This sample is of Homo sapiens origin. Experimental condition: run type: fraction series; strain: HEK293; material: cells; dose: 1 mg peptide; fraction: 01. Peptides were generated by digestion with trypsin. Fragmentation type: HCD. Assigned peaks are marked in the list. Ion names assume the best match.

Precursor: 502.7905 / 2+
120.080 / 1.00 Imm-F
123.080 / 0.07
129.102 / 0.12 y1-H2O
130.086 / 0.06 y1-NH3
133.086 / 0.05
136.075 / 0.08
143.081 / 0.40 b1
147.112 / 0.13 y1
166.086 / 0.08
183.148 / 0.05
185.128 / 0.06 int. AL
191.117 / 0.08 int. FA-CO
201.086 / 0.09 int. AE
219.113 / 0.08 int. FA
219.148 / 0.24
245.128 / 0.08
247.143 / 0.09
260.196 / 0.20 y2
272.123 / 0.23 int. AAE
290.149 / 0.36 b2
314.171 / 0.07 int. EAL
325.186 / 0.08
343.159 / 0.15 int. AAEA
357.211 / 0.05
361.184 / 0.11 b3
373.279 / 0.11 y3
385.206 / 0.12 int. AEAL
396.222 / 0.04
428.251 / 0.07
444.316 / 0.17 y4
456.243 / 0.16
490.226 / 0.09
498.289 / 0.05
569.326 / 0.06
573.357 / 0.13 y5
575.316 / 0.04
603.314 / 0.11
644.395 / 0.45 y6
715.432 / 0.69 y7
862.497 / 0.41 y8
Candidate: (carb)-VFAAEALLK [confident, 99%]
Modified residues: carbamylation on the N-terminus | Molecular formula: C47H77N11O13 | Precursor error: -3.8 ppm | Intensity explained: 78% | Bond coverage: 8 of 8 | From protein: Chromobox protein homolog 8 (CBX8, Q9HC52) | Organism: Homo sapiens | Measured neutral mass: 1003.566 Da | Residues the ladder does not order: none